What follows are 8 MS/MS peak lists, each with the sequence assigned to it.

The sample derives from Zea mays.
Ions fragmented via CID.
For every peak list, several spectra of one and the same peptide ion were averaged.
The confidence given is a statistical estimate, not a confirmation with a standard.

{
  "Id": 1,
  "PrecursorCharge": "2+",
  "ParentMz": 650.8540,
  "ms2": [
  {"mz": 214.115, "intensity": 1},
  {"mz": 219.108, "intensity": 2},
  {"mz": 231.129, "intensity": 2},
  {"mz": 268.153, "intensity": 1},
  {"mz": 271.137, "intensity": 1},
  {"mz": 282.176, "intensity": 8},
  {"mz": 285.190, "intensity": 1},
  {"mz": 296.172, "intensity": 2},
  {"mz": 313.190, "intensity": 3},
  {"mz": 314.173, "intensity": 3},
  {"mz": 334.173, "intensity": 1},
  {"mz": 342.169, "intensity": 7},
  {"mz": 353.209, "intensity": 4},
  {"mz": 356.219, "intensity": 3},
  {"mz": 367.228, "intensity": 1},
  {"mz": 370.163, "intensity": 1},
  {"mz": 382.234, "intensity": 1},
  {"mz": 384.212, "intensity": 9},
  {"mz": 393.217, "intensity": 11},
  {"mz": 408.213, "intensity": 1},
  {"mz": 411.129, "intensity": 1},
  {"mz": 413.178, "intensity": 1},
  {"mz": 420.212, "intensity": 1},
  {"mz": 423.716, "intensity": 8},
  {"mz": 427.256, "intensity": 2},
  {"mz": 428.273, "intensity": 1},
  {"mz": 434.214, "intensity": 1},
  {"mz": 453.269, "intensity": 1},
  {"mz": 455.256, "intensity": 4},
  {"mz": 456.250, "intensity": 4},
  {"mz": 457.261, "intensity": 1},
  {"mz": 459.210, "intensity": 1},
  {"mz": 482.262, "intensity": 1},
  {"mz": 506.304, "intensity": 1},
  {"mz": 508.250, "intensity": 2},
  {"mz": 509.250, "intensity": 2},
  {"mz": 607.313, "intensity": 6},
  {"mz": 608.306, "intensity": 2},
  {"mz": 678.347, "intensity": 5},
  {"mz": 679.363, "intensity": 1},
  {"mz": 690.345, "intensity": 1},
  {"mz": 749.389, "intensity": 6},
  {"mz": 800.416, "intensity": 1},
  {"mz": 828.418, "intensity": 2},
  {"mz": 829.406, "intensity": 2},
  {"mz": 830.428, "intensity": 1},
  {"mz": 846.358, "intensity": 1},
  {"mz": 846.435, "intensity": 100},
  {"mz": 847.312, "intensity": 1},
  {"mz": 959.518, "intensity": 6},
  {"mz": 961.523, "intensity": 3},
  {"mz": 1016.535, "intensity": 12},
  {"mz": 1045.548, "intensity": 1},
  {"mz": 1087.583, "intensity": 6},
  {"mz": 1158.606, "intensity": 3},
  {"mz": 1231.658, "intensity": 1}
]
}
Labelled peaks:
393.22 → y3 +FAR
508.25 → y4 +D
607.31 → y5 +V
678.35 → y6 +A
749.39 → y7 +A
846.44 → y8 +P
423.72 → y8(2+)
959.52 → y9 +L
1016.54 → y10 +G
1087.58 → y11 +A
1158.61 → y12 +A
214.12 → b3 +AAA
342.17 → b5 +AG
455.26 → b6 +L
828.42 → y8-H2O
829.41 → y8-NH3
314.17 → a5
427.26 → a6
219.11 → internal FA
271.14 → internal AAAG
282.18 → internal LPA
353.21 → internal LPAA
608.31 → y5 M+1
Match: AAAAGLPAAVDFAR (99%)
Calculated mass: 1299.6935 Da | Residues the ladder does not order: F12-R14

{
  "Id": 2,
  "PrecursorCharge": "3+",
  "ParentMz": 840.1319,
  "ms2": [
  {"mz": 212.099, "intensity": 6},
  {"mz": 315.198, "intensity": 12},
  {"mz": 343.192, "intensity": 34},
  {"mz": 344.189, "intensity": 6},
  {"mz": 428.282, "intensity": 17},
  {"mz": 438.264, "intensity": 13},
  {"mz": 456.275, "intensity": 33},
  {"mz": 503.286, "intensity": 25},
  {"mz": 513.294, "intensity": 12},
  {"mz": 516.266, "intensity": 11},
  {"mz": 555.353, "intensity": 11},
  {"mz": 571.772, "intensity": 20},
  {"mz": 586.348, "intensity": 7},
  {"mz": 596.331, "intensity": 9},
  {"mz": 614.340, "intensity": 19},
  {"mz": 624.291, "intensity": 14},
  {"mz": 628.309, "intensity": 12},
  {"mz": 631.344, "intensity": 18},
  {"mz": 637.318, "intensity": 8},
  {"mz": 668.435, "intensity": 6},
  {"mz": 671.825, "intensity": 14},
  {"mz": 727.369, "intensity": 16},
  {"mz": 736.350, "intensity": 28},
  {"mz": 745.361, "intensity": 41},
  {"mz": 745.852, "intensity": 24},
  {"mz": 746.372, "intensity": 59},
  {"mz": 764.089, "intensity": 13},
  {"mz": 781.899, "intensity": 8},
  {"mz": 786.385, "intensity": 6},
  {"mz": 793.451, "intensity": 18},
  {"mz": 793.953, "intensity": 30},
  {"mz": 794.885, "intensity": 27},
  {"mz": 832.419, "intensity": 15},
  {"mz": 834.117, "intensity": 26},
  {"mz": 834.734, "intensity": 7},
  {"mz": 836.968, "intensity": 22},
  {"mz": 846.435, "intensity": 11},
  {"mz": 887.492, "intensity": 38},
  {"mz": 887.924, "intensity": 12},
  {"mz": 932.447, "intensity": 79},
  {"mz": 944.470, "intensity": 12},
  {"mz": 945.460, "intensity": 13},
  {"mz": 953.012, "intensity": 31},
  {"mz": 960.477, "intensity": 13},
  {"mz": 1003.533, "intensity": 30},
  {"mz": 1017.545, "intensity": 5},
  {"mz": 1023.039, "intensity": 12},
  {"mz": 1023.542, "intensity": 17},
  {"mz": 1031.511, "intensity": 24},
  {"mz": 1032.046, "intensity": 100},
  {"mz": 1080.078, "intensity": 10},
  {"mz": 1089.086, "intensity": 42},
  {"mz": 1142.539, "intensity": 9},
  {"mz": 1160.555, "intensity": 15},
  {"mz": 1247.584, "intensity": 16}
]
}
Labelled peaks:
555.35 → y5
668.44 → y6 +L
793.45 → y15(2+)
836.97 → y16(2+) +S
887.49 → y17(2+) +T
953.01 → y18(2+) +M
1003.53 → y19(2+) +T
1032.05 → y20(2+) +G
343.19 → b4
456.28 → b5 +L
513.29 → b6 +G
614.34 → b7 +T
846.44 → b9 +MT
1023.04 → y20-H2O(2+)
1023.54 → y20-NH3(2+)
1080.08 → y21-NH3(2+)
212.10 → b3-H2O
438.26 → b5-H2O
596.33 → b7-H2O
315.20 → a4
428.28 → a5
586.35 → a7
834.12 → p-H2O(3+)
344.19 → b4 M+1
793.95 → y15(2+) M+1
Match: ASALLGTMTSPNTAHLNAVLGPLLR (90%)
Calculated mass: 2517.3737 Da | Residues the ladder does not order: A1-L4, P11-V19, G21-R25

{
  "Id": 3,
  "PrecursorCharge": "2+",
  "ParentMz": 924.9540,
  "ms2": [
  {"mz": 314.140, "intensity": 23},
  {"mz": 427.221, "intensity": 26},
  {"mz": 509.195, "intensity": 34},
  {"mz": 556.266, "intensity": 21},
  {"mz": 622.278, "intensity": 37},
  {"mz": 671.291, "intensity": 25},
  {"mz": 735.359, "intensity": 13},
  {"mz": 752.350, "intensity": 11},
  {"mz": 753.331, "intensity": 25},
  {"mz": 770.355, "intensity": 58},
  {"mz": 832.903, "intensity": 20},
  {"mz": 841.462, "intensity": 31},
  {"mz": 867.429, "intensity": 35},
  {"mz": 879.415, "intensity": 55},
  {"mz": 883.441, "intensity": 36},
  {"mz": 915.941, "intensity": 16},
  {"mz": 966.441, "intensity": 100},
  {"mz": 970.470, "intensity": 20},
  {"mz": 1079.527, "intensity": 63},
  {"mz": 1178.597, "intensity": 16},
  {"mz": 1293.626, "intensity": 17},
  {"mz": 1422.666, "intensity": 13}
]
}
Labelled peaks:
509.20 → y4
622.28 → y5 +L
735.36 → y6 +I
879.42 → y8 +GS
966.44 → y9 +S
1079.53 → y10 +I
1178.60 → y11 +V
1293.63 → y12 +D
1422.67 → y13 +E
314.14 → b3 +ANQ
427.22 → b4 +L
556.27 → b5 +E
671.29 → b6 +D
770.36 → b7 +V
883.44 → b8 +I
970.47 → b9 +S
752.35 → b7-H2O
753.33 → b7-NH3
915.94 → p-H2O(2+)
Match: ANQLEDVISGSILC[Carbamidomethyl]DSK (99%)
Calculated mass: 1847.8935 Da | Residues the ladder does not order: A1-Q3, G10-S11, C14-K17

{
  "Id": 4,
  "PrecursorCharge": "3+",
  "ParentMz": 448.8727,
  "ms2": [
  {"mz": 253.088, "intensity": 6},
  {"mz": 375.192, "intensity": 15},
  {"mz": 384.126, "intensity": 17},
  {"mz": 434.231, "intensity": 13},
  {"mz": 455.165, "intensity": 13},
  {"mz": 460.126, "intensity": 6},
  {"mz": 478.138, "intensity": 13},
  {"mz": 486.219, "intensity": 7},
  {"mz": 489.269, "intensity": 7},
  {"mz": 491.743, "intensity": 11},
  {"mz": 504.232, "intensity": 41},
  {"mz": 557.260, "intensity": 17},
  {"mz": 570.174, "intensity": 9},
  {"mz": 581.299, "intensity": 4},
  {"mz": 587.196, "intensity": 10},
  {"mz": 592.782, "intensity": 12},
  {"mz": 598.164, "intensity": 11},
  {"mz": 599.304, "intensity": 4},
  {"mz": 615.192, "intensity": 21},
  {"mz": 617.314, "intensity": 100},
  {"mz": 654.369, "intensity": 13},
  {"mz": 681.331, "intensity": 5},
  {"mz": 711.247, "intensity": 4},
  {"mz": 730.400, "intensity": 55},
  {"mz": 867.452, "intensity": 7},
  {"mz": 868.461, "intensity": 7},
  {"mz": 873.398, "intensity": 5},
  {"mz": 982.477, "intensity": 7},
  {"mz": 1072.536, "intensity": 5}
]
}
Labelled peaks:
375.19 → y3 +AER
504.23 → y4 +E
617.31 → y5 +L
730.40 → y6 +I
867.45 → y7 +H
434.23 → y7(2+)
982.48 → y8 +D
491.74 → y8(2+)
557.26 → y9(2+) +M
592.78 → y10(2+) +A
478.14 → b4
615.19 → b5 +H
486.22 → y4-H2O
599.30 → y5-H2O
460.13 → b4-H2O
587.20 → a5
253.09 → internal DH
384.13 → internal MDH
455.17 → internal AMDH
868.46 → y7 M+1
Match: C[Carbamidomethyl]AMDHILEAER (99%)
Calculated mass: 1343.5962 Da | Residues the ladder does not order: A9-R11

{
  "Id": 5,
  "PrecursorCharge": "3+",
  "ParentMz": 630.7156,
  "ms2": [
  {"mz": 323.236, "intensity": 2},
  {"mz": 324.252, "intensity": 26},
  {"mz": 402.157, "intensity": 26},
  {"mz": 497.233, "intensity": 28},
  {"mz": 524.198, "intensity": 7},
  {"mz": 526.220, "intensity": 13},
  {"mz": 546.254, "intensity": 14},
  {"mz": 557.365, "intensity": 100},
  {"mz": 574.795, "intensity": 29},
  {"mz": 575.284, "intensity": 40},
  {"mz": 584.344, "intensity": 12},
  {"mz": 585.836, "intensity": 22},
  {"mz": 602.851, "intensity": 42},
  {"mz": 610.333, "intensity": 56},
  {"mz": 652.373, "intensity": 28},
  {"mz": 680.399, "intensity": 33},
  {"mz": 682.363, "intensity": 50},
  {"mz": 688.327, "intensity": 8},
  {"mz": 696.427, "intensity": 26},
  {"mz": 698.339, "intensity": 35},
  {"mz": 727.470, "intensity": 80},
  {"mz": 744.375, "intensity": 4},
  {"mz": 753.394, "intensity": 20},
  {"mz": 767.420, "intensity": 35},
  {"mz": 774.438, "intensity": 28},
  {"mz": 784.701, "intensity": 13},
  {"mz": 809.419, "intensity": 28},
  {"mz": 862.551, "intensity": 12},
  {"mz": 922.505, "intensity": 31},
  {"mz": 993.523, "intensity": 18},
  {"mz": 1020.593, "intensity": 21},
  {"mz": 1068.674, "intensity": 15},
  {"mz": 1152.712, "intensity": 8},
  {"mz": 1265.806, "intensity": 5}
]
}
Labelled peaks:
557.37 → y5
727.47 → y7 +GL
1152.71 → y12
1265.81 → y13 +L
809.42 → b8
922.51 → b9 +L
993.52 → b10 +A
610.33 → internal PAWALA
Match: AQPAWALALAAVGLLVAVR (90%)
Calculated mass: 1889.1251 Da | Residues the ladder does not order: A1-A6, A11-V12, G13-L14, L15-R19

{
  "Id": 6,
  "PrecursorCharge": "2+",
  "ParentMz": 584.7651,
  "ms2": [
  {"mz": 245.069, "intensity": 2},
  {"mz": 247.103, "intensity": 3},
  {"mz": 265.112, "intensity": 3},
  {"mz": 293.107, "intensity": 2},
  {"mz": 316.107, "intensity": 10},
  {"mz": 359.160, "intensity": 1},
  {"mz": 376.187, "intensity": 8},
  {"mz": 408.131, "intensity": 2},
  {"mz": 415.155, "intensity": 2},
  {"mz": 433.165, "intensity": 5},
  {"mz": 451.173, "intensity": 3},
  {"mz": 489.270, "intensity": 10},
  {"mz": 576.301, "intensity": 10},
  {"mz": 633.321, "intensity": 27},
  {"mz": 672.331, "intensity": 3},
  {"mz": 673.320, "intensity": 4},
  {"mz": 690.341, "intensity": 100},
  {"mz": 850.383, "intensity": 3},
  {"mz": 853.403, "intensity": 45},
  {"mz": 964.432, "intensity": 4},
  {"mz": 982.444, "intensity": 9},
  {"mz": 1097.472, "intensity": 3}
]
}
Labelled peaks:
376.19 → y3 +SNR
489.27 → y4 +L
576.30 → y5 +S
633.32 → y6 +G
690.34 → y7 +G
853.40 → y8 +Y
982.44 → y9 +E
1097.47 → y10 +D
316.11 → b3 +ADE
359.16 → y3-NH3
672.33 → y7-H2O
673.32 → y7-NH3
964.43 → y9-H2O
245.07 → internal DE
265.11 → internal EY-CO
293.11 → internal EY
408.13 → internal DEY
Match: ADEYGGSLSNR (99%)
Calculated mass: 1167.5156 Da | Residues the ladder does not order: S9-R11

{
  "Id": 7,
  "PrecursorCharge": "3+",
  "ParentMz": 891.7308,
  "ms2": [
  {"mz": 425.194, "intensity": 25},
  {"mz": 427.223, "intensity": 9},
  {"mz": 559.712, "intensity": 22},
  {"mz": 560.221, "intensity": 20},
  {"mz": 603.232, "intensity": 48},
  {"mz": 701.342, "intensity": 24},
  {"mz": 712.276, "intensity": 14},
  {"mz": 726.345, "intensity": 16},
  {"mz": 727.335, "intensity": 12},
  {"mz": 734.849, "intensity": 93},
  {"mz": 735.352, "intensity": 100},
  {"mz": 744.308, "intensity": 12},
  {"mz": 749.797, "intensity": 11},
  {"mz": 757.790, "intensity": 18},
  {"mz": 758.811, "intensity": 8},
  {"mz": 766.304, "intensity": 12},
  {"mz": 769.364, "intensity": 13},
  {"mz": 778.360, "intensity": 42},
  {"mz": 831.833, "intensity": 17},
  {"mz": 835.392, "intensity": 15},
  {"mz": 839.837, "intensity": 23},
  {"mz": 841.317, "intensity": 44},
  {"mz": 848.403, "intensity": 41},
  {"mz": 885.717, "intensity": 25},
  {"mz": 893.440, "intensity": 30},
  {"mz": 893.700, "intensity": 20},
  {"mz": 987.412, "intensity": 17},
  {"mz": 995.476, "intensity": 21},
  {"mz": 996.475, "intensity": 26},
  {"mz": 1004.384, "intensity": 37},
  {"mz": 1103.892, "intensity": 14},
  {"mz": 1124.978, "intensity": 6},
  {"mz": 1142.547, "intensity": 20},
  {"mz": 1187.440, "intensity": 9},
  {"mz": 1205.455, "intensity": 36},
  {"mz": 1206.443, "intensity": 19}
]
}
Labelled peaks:
425.19 → y3 +YDK
701.34 → y5 +YL
848.40 → y6 +F
995.48 → y7 +F
1142.55 → y8 +F
734.85 → y11(2+) +PTQ
778.36 → y12(2+) +S
835.39 → y13(2+) +N
712.28 → b7
841.32 → b8 +E
1004.38 → b9 +Y
559.71 → b10(2+) +N
1205.46 → b11 +S
603.23 → b11(2+)
766.30 → b14(2+) +PTQ
839.84 → b15(2+) +F
1124.98 → b19(2+)
726.35 → y11-NH3(2+)
769.36 → y12-H2O(2+)
1187.44 → b11-H2O
757.79 → b14-NH3(2+)
885.72 → p-H2O(3+)
560.22 → b10(2+) M+1
735.35 → y11(2+) M+1
996.48 → y7 M+1
1206.44 → b11 M+1
Match: AHSVDSDEYNSPTQFFFYLYDK (90%)
Calculated mass: 2672.1707 Da | Residues the ladder does not order: A1-D7, P12-Q14, Y18-L19, Y20-K22

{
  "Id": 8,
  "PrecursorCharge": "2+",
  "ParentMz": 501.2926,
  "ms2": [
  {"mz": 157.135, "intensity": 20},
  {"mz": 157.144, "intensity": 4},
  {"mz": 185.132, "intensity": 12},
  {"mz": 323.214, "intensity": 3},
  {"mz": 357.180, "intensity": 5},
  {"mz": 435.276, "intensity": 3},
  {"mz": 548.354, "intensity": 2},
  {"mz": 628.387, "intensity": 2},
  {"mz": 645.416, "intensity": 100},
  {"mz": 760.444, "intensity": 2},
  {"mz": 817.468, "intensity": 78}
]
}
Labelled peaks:
435.28 → y3 +LFR
548.35 → y4 +I
645.42 → y5 +P
323.21 → y5(2+)
760.44 → y6 +D
817.47 → y7 +G
185.13 → b2 +AI
357.18 → b4 +GD
628.39 → y5-NH3
157.14 → a2
Match: AIGDPILFR (99%)
Calculated mass: 1000.5706 Da | Residues the ladder does not order: A1-I2, L7-R9